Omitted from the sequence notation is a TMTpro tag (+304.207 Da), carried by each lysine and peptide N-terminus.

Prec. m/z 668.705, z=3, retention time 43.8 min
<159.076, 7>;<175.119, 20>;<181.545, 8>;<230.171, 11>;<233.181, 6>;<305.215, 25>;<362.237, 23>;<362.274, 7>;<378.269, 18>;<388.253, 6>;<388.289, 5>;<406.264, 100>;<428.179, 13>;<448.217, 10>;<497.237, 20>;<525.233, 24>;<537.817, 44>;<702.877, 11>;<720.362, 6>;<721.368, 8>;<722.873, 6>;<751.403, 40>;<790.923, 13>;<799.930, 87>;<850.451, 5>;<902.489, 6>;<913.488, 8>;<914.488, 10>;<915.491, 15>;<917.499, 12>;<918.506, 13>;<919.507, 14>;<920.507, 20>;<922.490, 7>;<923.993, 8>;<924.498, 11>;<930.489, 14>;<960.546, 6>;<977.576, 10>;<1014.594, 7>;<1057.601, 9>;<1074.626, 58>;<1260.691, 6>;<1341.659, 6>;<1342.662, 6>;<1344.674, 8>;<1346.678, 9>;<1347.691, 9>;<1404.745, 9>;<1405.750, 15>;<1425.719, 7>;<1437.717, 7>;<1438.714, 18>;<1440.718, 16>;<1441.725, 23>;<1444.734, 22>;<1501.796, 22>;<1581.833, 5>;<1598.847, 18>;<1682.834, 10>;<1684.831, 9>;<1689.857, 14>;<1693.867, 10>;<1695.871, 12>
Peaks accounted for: 175.119 [y1 +R]; 448.217 [y4 +SGE]; 977.576 [y6 +PK]; 1074.626 [y7 +P]; 537.817 [y7 2+]; 1260.691 [y9 +GE]; 1404.745 [y11 +GS]; 702.877 [y11 2+]; 1501.796 [y12 +P]; 751.403 [y12 2+]; 1598.847 [y13 +P]; 799.930 [y13 2+]; 406.264 [b1 +T]; 930.489 [b7]; 960.546 [y6-NH3]; 1057.601 [y7-NH3]; 1581.833 [y13-NH3]; 790.923 [y13-H2O 2+]; 378.269 [a1]; 902.489 [a7]; 428.179 [int. PGSGE]; 525.233 [int. PPGSGE]; 305.215 [intact tag]; 1405.750 [y11 isotope]
ID: TPPGSGEPPKSGER
Chance of being right: 99%
Molecular formula: C74[13C]14H144N20[15N]4O28; Monoisotopic mass: 2003.0933 Da; Observed mass: 2003.093 Da; Residues whose order the peaks leave open: G4-S5, G6-E7, P9-K10, S11-E13

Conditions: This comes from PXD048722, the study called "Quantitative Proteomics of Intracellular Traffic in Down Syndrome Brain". Organism(s): Mus musculus. Sample details: strain: Ts65Dn x B6C3F1 offspring; material: cerebral cortex synaptic fraction; extract: Triton-insoluble synaptic fraction. The enzyme used for digestion was trypsin. The mass spectrometer used for acquisition was Orbitrap Fusion.